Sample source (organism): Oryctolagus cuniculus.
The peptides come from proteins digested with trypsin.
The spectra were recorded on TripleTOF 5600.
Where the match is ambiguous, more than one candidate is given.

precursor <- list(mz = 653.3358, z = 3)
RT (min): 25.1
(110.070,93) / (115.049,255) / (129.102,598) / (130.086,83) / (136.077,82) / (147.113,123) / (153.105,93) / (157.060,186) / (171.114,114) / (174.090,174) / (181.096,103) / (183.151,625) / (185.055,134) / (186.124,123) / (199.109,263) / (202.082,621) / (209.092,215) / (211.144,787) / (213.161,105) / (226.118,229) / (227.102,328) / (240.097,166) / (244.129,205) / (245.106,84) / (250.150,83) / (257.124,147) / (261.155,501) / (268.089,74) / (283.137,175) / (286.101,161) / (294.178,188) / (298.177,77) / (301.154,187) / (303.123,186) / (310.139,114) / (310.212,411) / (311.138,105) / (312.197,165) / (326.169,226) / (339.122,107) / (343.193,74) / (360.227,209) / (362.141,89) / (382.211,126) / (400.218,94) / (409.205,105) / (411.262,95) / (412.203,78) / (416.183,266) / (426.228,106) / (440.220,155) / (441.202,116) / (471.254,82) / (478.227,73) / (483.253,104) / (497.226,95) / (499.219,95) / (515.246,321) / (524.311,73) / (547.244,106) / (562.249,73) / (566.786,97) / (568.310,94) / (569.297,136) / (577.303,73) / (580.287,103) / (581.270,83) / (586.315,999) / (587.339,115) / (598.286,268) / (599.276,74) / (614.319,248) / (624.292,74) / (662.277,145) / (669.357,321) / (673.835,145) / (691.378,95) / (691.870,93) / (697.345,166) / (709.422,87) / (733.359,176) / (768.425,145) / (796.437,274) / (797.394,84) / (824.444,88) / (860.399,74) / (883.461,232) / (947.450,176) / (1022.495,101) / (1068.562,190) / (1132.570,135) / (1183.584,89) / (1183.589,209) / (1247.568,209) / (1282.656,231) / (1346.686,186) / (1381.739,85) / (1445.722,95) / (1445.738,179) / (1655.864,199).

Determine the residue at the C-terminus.
Lysine, i.e. K.

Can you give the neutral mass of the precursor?
(m/z − 1.00728) × 3 = 1956.986 Da.

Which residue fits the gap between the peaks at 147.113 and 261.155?
It works out to 114.042, which fits asparagine (N) (residue mass 114.043).

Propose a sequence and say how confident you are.
SNTPIVVDGKDVM[+15.9949]PEVNK (99%)

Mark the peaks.
147.113 is y1; 261.155 is y2; 360.227 is y3; 586.315 is y5; 733.359 is y6; 947.450 is y8; 1132.570 is y10; 566.786 is y10^2; 624.292 is y11^2; 1346.686 is y12; 673.835 is y12^2; 1445.738 is y13; 1655.864 is y15; 202.082 is b2; 883.461 is b9; 129.102 is y1-H2O; 130.086 is y1-NH3; 244.129 is y2-NH3; 343.193 is y3-NH3; 471.254 is y4-H2O; 568.310 is y5-H2O; 569.297 is y5-NH3; 669.357 is y6-CH4SO; 768.425 is y7-CH4SO; 1068.562 is y10-CH4SO; 1183.589 is y11-CH4SO; 1282.656 is y12-CH4SO; 1381.739 is y13-CH4SO; 185.055 is b2-NH3; 286.101 is b3-NH3; 174.090 is a2; 310.212 is PIV internal; 326.169 is PEV internal; 362.141 is DVM[+15.9949] internal; 400.218 is VDGK internal; 411.262 is TPIV internal; 524.311 is PIVVD internal

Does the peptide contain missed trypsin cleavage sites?
The chain stayed uncut after K10, which makes 1.

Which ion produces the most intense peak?
That's y5 at m/z 586.315, in other words the last 5 residues (PEVNK), charge 1+.

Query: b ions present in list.
b2 and b9.

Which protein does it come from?
Glucose-6-phosphate isomerase (GPI, Q9N1E2), residues 107 to 124.